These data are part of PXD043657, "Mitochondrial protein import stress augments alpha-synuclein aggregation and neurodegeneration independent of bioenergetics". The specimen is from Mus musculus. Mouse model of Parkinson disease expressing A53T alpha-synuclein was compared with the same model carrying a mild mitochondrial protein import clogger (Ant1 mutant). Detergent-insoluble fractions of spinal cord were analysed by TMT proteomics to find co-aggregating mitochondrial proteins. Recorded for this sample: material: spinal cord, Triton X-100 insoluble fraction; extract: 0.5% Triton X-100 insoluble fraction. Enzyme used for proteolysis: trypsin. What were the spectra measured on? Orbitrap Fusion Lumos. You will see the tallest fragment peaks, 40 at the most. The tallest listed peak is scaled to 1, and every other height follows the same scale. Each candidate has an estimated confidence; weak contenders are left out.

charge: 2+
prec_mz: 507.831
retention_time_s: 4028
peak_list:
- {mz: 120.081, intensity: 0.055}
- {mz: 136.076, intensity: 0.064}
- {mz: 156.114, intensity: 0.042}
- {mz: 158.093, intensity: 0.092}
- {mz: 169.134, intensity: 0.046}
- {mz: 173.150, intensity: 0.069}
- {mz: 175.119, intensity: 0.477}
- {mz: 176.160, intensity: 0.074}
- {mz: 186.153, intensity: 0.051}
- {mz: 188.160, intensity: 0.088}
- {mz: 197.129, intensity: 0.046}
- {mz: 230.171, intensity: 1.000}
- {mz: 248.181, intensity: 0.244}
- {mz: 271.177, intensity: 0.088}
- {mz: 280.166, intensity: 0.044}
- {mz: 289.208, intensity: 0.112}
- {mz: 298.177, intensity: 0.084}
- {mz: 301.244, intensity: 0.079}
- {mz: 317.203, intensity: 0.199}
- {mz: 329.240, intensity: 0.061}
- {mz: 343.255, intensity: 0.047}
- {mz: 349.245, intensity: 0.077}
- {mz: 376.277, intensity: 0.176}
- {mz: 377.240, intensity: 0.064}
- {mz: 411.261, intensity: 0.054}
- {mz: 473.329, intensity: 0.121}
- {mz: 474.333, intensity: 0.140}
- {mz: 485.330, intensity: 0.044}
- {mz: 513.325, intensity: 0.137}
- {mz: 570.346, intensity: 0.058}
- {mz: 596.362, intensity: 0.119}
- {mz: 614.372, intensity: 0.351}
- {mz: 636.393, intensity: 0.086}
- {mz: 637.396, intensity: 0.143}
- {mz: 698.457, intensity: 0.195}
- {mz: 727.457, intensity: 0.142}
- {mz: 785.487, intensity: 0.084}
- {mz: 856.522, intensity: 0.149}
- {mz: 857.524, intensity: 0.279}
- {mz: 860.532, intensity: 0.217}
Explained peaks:
| m/z | ion |
|---|---|
| 158.093 | y1-NH3 |
| 175.119 | y1 |
| 230.171 | whole tag |
| 271.177 | y2-NH3 |
| 280.166 | PVT-H2O internal |
| 289.208 | a1 |
| 298.177 | PVT internal |
| 317.203 | b1 |
| 411.261 | PVTL internal |
| 485.330 | a3 |
| 513.325 | b3 |
| 596.362 | b4-H2O |
| 614.372 | b4 |
| 698.457 | y6 |
| 727.457 | b5 |
Rank 1: [TMT6plex]-SPVTLLR (prob. 98%)
Modifications: a TMT 6/10/11-plex tag on the N-terminus
Elemental formula: C43[13C]4H84N11[15N]O12
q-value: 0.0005
Neutral mass: 1013.647 Da